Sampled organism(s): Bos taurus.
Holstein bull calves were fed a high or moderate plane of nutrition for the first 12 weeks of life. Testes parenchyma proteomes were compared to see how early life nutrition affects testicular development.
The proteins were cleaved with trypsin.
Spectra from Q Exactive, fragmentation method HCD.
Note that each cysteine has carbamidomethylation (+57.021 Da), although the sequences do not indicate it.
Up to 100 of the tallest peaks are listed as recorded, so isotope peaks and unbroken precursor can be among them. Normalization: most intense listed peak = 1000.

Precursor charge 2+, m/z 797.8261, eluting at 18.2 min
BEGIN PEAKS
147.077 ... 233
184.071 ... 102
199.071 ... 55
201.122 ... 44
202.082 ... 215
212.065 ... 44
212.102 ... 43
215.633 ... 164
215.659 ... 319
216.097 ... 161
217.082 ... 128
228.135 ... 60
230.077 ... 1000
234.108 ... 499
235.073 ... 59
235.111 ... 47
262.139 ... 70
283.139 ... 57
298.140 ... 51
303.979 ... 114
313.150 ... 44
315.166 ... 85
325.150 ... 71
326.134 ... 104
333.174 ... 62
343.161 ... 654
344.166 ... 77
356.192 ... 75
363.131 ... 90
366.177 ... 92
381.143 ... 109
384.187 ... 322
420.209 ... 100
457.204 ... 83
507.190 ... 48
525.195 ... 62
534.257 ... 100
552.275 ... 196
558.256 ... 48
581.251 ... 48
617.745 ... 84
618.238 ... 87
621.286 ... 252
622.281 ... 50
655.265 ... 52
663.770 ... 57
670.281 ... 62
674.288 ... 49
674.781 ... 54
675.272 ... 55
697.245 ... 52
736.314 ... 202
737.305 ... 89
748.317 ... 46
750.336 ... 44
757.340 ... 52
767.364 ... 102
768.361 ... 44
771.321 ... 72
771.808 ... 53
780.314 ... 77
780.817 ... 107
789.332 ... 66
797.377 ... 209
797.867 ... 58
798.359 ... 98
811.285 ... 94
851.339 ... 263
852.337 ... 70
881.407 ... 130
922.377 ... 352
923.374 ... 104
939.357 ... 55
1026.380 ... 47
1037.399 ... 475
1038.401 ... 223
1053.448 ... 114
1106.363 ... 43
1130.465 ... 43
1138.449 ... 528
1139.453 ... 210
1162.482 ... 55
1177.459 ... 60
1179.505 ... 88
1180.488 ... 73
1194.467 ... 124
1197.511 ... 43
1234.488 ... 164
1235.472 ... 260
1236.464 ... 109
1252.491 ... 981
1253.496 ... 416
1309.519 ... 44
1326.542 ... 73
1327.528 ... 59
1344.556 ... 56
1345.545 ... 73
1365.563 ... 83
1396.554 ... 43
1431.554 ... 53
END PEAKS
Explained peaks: 262.14 -> y2 +DK; 333.17 -> y3 +A; 420.21 -> y4 +S; 534.26 -> y5 +N; 621.29 -> y6 +S; 736.31 -> y7 +D; 851.34 -> y8 +D; 922.38 -> y9 +A; 1037.40 -> y10 +D; 1138.45 -> y11 +T; 1252.49 -> y12 +N; 1365.56 -> y13 +I; 230.08 -> b2 +ND; 343.16 -> b3 +I; 457.20 -> b4 +N; 558.26 -> b5 +T; 1234.49 -> y12-18; 1235.47 -> y12-17; 617.75 -> y12-18(2+); 618.24 -> y12-17(2+); 674.29 -> y13-18(2+); 674.78 -> y13-17(2+); 212.07 -> b2-18; 325.15 -> b3-18; 326.13 -> b3-17; 655.27 -> b6-18; 202.08 -> a2; 315.17 -> a3; 199.07 -> int TD-18; 216.10 -> int NT; 217.08 -> int TD; 228.14 -> int IN; 344.17 -> b3 isotope; 852.34 -> y8 isotope; 923.37 -> y9 isotope; 1038.40 -> y10 isotope; 1139.45 -> y11 isotope; 1253.50 -> y12 isotope
Assignment: NDINTDADDSNSADK, probability 0.99
Modified residues: none | Chemical formula: C60H95N19O32 | Calculated monoisotopic mass: 1593.6391 Da | Precursor error: -0.9 ppm | Explained intensity: 59% | Backbone bonds with an ion: 12 of 14 | Neutral mass: 1593.638 Da